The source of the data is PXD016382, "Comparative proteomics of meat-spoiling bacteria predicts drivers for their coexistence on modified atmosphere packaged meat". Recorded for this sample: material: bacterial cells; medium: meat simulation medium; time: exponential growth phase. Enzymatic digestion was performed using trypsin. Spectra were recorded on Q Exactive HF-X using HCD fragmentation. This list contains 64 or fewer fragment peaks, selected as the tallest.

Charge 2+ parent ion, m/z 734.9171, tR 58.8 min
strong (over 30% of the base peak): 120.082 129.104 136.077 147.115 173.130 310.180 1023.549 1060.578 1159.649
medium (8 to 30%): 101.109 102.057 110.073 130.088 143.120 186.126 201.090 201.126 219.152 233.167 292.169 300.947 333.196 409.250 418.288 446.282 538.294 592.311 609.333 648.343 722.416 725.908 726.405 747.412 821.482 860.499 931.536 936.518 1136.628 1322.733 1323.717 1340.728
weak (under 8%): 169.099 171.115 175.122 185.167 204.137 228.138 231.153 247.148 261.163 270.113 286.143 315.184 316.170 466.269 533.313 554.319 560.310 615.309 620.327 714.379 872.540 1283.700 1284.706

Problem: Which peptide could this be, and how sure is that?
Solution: KGFLSDVIAEVYK [near certain]

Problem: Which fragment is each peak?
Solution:
ion	m/z
a1	101.109
imm E	102.057
imm F	120.082
y1-H2O	129.104
y1-NH3	130.088
imm Y	136.077
y1	147.115
b2-NH3	169.099
LS-CO internal	173.130
b2	186.126
AE internal	201.090
LS internal	201.126
FL-CO internal	233.167
FL internal	261.163
y2-H2O	292.169
y2	310.180
b3-H2O	315.184
b3-NH3	316.170
b3	333.196
y3	409.250
a4	418.288
b4	446.282
b9 2+	466.269
b5	533.313
y4	538.294
y10-NH3 2+	560.310
y5-NH3	592.311
y5	609.333
b6	648.343
y6	722.416
prec-H2O 2+	725.908
prec-NH3 2+	726.405
b7	747.412
y7	821.482
b8	860.499
b9	931.536
y8	936.518
y9	1023.549
b10	1060.578
y10	1136.628
b11	1159.649
y11	1283.700
y11 isotope	1284.706
y12	1340.728

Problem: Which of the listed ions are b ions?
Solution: b2, b3, b4, b5, b6, b7, b8, b9, b10 and b11.

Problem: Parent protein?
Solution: DNA-directed RNA polymerase subunit beta' (rpoC, A0AB35G0Q7, Leuconostoc gelidum), residues 618 to 630 (not unique: other genes encoding it, 1).

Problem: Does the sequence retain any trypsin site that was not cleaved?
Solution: 1, C-terminal to K1.

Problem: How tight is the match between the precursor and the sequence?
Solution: Theoretical m/z = 734.9059, thus error = +15.2 ppm.